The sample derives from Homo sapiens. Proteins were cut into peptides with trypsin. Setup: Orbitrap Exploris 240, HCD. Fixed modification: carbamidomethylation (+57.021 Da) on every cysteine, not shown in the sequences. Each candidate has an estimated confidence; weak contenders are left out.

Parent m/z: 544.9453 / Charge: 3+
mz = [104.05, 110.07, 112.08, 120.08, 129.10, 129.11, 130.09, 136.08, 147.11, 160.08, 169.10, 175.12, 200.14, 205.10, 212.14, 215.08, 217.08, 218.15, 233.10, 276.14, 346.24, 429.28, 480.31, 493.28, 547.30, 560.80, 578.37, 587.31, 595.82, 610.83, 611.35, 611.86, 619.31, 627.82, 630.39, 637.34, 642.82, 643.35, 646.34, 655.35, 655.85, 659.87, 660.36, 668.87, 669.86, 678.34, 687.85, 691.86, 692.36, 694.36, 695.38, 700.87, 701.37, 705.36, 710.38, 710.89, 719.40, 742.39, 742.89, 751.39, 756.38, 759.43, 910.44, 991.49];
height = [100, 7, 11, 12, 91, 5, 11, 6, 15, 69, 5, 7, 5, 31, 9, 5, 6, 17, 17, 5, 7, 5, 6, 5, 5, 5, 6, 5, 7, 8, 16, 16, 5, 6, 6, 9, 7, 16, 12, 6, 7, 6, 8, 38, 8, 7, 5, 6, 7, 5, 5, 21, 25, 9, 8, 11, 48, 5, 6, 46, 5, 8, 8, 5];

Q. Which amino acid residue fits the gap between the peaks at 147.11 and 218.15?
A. The gap equals 71.04 and corresponds to alanine (A), which has a residue mass of 71.04.

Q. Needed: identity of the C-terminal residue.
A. K = lysine.

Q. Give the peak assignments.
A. 147.11 -> y1 | 218.15 -> y2 | 346.24 -> y3 | 493.28 -> y4 | 643.35 -> y10²⁺ | 700.87 -> y11²⁺ | 751.39 -> y12²⁺ | 233.10 -> b2 | 129.10 -> y1-H2O | 130.09 -> y1-NH3 | 200.14 -> y2-H2O | 429.28 -> y4-CH4SO | 611.35 -> y10-CH4SO²⁺ | 668.87 -> y11-CH4SO²⁺ | 691.86 -> y11-H2O²⁺ | 692.36 -> y11-NH3²⁺ | 719.40 -> y12-CH4SO²⁺ | 742.39 -> y12-H2O²⁺ | 742.89 -> y12-NH3²⁺ | 215.08 -> b2-H2O | 205.10 -> a2 | 547.30 -> internal-DRFK | 104.05 -> imm M | 120.08 -> imm F | 129.11 -> imm R | 611.86 -> y10-CH4SO²⁺ iso1 | 701.37 -> y11²⁺ iso1

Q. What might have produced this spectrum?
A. MTDFDRFKVM[+15.9949]KAK (99%)